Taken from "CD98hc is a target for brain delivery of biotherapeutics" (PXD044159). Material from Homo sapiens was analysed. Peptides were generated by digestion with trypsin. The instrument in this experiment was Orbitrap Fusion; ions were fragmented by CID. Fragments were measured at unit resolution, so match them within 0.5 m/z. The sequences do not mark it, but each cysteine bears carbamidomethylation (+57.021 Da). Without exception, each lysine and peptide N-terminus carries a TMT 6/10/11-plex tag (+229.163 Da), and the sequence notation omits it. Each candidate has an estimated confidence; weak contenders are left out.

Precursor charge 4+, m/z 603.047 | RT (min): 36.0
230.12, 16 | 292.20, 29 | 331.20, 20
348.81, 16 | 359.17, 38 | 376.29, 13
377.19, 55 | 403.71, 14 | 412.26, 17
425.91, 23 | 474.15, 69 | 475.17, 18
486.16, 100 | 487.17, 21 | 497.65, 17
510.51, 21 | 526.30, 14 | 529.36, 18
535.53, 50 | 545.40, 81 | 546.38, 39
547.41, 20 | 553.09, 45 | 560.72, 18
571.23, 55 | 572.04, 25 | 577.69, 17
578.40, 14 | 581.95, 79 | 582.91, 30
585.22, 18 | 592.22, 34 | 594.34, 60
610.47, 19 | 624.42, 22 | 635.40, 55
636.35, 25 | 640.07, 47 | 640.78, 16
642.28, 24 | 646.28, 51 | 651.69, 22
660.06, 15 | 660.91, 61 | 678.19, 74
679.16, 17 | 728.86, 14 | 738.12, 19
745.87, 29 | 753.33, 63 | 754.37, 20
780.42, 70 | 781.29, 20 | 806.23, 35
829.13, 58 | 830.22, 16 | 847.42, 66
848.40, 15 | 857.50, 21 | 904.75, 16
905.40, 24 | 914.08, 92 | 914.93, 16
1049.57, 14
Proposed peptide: GAAGPP[+15.9949]GPP[+15.9949]GAAGTP[+15.9949]GLQGM[+15.9949]P[+15.9949]GER [35%] or other [65%]
Observed mass: 2408.159 Da
Annotation: {"y4": 474.15, "y6 +GM[+15.9949]": 678.19, "y7 +Q": 806.23, "y7^2": 403.71, "y10^2 +P[+15.9949]GL": 545.40, "y12^2 +GT": 624.42, "y16^2": 780.42, "y17^2 +P": 829.13, "y19^2 +P[+15.9949]G": 914.08, "b4": 486.16, "b7 +PP[+15.9949]G": 753.33, "b12^2": 581.95, "b13^2 +G": 610.47, "b14^2 +T": 660.91, "b16^2 +P[+15.9949]G": 745.87, "y18^2 or b18-H2O^2": 857.50, "y4 iso1": 475.17, "b4 iso1": 487.17, "y6 iso1": 679.16, "b7 iso1": 754.37}